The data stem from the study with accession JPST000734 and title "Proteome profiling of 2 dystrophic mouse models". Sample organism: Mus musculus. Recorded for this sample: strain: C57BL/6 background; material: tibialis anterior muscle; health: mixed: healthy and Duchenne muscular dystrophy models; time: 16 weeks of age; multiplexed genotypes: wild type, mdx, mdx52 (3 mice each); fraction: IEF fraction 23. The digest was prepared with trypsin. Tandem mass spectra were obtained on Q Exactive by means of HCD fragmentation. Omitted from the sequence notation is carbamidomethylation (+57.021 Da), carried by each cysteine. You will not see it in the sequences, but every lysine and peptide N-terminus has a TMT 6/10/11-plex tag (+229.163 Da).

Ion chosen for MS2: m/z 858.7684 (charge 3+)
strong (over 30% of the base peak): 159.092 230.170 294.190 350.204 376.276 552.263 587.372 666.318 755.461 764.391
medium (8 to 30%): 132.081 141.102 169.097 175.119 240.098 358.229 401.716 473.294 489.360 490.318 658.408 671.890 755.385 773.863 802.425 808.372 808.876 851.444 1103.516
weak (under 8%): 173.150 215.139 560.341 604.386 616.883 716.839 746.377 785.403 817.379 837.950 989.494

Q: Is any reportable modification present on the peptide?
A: None to report.

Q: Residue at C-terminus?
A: K, that is, lysine.

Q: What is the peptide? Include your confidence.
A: TRAEDEGDLDTNSWPAPNK (prob. 99%)

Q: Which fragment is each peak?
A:
376.28 y1
490.32 y2
587.37 y3
294.19 y3 2+
658.41 y4
755.46 y5
802.43 b5
401.72 b5 2+
1103.52 b8
552.26 b8 2+
666.32 b10 2+
716.84 b11 2+
773.86 b12 2+
817.38 b13 2+
473.29 y2-NH3
785.40 b5-NH3
808.37 b13-H2O 2+
141.10 int(PA-CO)
169.10 int(PA)
159.09 immonium W
230.17 whole tag
808.88 b13-H2O 2+ iso1

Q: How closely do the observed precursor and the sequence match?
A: Expected m/z 858.7661; deviation +2.7 ppm.

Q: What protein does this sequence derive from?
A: Nonsense-mediated mRNA decay factor SMG8 (Smg8, Q8VE18), residues 804 to 822.